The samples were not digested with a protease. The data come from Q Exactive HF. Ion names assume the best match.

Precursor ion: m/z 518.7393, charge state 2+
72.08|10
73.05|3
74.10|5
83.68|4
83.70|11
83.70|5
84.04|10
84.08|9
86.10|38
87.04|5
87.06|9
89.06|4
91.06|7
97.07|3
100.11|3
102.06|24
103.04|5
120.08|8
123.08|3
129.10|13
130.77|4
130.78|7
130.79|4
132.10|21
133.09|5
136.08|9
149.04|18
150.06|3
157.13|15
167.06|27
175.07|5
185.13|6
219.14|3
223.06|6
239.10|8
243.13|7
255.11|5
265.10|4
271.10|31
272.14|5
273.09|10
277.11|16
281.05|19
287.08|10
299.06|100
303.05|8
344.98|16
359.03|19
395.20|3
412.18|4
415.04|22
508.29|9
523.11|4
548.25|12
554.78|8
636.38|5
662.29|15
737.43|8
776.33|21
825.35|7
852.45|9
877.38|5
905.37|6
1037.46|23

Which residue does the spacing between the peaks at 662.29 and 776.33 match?
The observed gap, 114.04, agrees with the residue mass of asparagine (N), 114.04.

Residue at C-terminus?
L/I, that is, leucine or isoleucine.

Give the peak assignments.
* 132.10 = y1 +L
* 272.14 = b2 +DR
* 548.25 = b4 +FE
* 662.29 = b5 +N
* 776.33 = b6 +N
* 905.37 = b7 +E
* 243.13 = y2-H2O
* 255.11 = b2-NH3
* 877.38 = a7
* 84.04 = imm E-H2O
* 86.10 = imm L/I
* 87.06 = imm N
* 102.06 = imm E
* 120.08 = imm F

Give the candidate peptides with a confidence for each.
DRFENNEL [99%]